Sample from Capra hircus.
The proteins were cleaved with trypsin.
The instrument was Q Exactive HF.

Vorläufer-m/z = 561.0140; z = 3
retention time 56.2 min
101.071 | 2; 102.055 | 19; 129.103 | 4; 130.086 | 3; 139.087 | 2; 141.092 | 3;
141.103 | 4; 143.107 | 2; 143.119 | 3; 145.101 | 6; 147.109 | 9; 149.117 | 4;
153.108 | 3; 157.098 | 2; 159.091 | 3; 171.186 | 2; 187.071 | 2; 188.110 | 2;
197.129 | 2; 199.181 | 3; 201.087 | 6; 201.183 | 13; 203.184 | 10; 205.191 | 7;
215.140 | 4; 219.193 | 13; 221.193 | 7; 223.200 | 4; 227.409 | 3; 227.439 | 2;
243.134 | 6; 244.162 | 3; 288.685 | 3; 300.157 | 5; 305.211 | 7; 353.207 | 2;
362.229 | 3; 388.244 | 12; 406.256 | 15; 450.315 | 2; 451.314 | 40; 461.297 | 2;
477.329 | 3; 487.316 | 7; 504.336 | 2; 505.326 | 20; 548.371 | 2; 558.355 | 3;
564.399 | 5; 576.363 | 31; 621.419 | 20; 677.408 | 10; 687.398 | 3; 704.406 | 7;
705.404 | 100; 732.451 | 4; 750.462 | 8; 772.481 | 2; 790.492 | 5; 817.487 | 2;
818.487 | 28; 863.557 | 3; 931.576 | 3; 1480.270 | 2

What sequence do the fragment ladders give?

The 3+ precursor ion, m/z 561.0140, has neutral mass 1680.020 Da.

In the y series, reading runs from the C-terminus and begins at water plus a proton (19.018):
y1 451.314: +432.296 = K(+304.21)
y2 564.399: +113.085 = L/I
y3 621.419: +57.020 = G
y4 750.462: +129.043 = E
Difference between MH+ and the last y ion: 930.57 = unidentified residues

Take a proton (1.007) as the start and read the b series from the N-terminus:
b1 406.256: +405.249 = T with the terminal +304.21
b2 505.326: +99.070 = V
b3 576.363: +71.037 = A
b4 705.404: +129.041 = E
b5 818.487: +113.083 = L/I
b6 931.576: +113.089 = L/I

The matched peptide reads [iTRAQ8plex]-TVAEILEGLK[iTRAQ8plex] and has a calculated mass of 1680.028 Da. These steps cannot tell L from I.

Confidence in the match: 99%
Annotation: 451.314 -> y1, 564.399 -> y2, 621.419 -> y3, 750.462 -> y4, 406.256 -> b1, 505.326 -> b2, 576.363 -> b3, 705.404 -> b4, 818.487 -> b5, 931.576 -> b6, 732.451 -> y4-18, 487.316 -> b2-18, 558.355 -> b3-18, 687.398 -> b4-18, 477.329 -> a2, 548.371 -> a3, 677.408 -> a4, 790.492 -> a5, 187.071 -> internal EG, 201.087 -> internal AE, 215.140 -> internal EI-28, 243.134 -> internal EI, 102.055 -> immonium E, 305.211 -> whole tag